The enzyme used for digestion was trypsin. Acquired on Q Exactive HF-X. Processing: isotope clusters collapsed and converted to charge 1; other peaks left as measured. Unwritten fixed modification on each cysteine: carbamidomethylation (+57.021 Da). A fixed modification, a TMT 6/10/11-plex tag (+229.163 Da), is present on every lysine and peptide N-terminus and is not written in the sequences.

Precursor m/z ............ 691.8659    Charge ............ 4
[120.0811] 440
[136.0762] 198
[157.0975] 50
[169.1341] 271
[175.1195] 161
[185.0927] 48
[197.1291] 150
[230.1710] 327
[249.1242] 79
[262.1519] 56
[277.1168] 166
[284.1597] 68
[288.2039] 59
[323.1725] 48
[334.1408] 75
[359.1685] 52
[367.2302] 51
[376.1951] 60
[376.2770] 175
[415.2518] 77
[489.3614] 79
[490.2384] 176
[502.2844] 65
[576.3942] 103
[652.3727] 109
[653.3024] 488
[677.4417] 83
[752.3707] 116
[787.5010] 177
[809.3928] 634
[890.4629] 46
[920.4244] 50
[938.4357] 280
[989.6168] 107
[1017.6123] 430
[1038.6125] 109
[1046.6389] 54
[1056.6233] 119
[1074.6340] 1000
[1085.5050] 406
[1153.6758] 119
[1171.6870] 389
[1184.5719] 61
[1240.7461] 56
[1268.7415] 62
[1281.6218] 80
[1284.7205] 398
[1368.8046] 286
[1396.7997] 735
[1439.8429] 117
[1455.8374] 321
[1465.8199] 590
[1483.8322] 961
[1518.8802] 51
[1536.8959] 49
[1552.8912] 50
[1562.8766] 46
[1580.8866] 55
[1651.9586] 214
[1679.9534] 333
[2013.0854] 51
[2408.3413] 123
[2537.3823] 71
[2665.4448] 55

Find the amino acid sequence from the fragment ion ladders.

In neutral form, the 4+ precursor at m/z 691.8659 has a mass of 2763.434 Da.

The y ladder begins at 19.018 (water plus a proton) and is read from the C-terminus:
y1 175.1195: +156.1017 = R
y2 262.1519: +87.0324 = S
y3 376.1951: +114.0432 = N
y4 490.2384: +114.0433 = N
y5 653.3024: +163.0640 = Y
y6 752.3707: +99.0683 = V
y7 809.3928: +57.0221 = G
y8 938.4357: +129.0429 = E
y9 1085.5050: +147.0693 = F
y10 1184.5719: +99.0669 = V
y11 1281.6218: +97.0499 = P
How far from the last y ion to MH+? 1482.82 = an unassigned stretch

b series, reading in from the N-terminus, initial value a proton (1.007):
b2 415.2518: +414.2445 = possibly A + N, or G + Q, after taking off the terminal +229.16 (order not shown)
b3 502.2844: +87.0326 = S
b 1017.6123: +515.3279 = an unassigned stretch
b 1074.6340: +57.0217 = G
b 1171.6870: +97.0530 = P
b 1268.7415: +97.0545 = P
b 1396.7997: +128.0582 = Q
b 1483.8322: +87.0325 = S
b 1580.8866: +97.0544 = P
b 1679.9534: +99.0668 = V
b 2013.0854: +333.1320 = possibly F + W, or M(+15.99) + W (order not shown)

Sequence with mass gaps: <414.2445>S<515.3279>GPPQSPVFEGVYNNSR.

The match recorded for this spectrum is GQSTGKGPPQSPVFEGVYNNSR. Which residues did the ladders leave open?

- (+229.16)-GQ: calculated 414.243, observed 414.2445
- TGK(+229.16): calculated 515.327, observed 515.3279
Whole peptide: calculated 2763.435 Da, measured 2763.434.

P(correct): 99%
Annotated peaks:
- 175.1195: y1 +R
- 262.1519: y2 +S
- 376.1951: y3 +N
- 490.2384: y4 +N
- 653.3024: y5 +Y
- 752.3707: y6 +V
- 809.3928: y7 +G
- 938.4357: y8 +E
- 1085.5050: y9 +F
- 1184.5719: y10 +V
- 1281.6218: y11 +P
- 415.2518: b2 +GQ
- 502.2844: b3 +S
- 1017.6123: b6 +TGK
- 1074.6340: b7 +G
- 1171.6870: b8 +P
- 1268.7415: b9 +P
- 1396.7997: b10 +Q
- 1483.8322: b11 +S
- 1580.8866: b12 +P
- 1679.9534: b13 +V
- 2013.0854: b16 +FEG
- 359.1685: y3-NH3
- 920.4244: y8-H2O
- 1056.6233: b7-H2O
- 1153.6758: b8-H2O
- 1465.8199: b11-H2O
- 1562.8766: b12-H2O
- 989.6168: a6
- 1046.6389: a7
- 1240.7461: a9
- 1368.8046: a10
- 1455.8374: a11
- 1552.8912: a12
- 1651.9586: a13
- 157.0975: internal GV
- 169.1341: internal PV-CO
- 185.0927: internal SP
- 197.1291: internal PV
- 249.1242: internal FE-CO
- 277.1168: internal FE
- 284.1597: internal SPV
- 323.1725: internal PPQ
- 334.1408: internal FEG
- 120.0811: imm F
- 136.0762: imm Y
- 230.1710: tag ion